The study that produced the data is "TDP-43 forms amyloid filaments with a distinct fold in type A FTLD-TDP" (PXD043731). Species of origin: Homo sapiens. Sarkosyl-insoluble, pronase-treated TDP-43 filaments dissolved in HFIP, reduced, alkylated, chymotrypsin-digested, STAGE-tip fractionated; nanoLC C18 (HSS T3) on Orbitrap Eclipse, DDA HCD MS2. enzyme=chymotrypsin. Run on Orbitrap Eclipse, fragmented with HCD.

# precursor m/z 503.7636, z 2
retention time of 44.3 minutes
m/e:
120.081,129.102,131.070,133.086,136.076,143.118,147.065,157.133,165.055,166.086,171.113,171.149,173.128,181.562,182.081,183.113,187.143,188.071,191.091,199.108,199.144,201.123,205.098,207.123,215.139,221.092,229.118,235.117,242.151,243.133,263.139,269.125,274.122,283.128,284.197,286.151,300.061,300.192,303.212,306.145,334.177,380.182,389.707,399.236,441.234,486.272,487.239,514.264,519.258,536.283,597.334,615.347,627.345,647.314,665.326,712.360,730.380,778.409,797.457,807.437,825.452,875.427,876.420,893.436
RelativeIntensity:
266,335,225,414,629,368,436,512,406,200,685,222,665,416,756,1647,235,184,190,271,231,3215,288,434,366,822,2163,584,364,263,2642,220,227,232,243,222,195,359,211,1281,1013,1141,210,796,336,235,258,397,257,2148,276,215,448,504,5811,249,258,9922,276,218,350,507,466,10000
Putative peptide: LDIERPTY
How sure: very strong
Modified residues: none; Calculated mass: 1005.5131 Da; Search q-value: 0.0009; Neutral mass: 1005.513 Da; Order not shown by the fragments: none
Assignments: 893.436 is y7 | 778.409 is y6 | 665.326 is y5 | 201.123 is a2 | 229.118 is b2 | 536.283 is y4 | 380.182 is y3 | 399.236 is IER internal | 182.081 is y1 | 171.113 is PT-CO internal | 136.076 is imm(Y) | 875.427 is y7-H2O | 647.314 is y5-H2O | 876.420 is y7-NH3 | 627.345 is b5 | 514.264 is DIER internal | 215.139 is IE-CO internal | 825.452 is b7 | 199.108 is PT internal | 243.133 is IE internal | 519.258 is y4-NH3 | 283.128 is y2 | 286.151 is ER internal | 807.437 is b7-H2O | 389.707 is y6^2